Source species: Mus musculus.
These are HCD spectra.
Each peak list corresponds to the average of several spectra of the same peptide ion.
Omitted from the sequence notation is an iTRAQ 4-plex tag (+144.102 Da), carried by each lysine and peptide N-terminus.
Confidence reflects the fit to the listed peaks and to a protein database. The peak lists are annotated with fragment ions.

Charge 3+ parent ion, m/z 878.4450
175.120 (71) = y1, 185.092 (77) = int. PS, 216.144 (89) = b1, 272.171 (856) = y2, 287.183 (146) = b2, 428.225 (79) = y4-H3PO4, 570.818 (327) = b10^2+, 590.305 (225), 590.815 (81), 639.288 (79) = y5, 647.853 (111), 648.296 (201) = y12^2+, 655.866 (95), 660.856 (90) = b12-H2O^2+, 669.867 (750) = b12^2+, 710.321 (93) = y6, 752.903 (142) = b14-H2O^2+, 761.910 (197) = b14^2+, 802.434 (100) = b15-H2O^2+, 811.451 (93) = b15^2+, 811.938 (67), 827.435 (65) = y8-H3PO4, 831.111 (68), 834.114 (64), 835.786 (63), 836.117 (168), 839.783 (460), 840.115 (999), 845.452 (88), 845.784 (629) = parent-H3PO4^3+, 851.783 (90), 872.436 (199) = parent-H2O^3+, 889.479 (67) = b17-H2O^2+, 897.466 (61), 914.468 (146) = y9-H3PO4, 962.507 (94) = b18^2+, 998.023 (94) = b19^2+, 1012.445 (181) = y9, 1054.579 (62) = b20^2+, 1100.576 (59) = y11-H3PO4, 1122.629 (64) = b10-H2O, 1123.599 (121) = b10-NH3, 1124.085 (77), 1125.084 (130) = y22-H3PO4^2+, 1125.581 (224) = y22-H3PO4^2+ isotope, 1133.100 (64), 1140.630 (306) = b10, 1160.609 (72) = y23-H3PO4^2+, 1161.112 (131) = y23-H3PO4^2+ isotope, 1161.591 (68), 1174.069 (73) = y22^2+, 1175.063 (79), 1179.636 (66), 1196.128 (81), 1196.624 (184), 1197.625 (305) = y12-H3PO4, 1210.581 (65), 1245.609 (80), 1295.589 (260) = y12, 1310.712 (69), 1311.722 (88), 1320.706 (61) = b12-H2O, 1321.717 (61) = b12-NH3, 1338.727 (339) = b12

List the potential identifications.
1. AAPPRPGTFTPTPSVSSQALSS(ph)PR | 90%
2. AAPPRPGTFTPTPSVSSQALS(ph)SPR | 5%
Too few site-determining ions to place the modification firmly.

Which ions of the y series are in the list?
y1, y2, y5, y6, y9, y12 and y22.

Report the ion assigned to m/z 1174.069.
At m/z 1174.069: y22^2+, corresponding to the last 22 residues (PPRPGTFTPTPSVSSQALSSPR), charge 2+.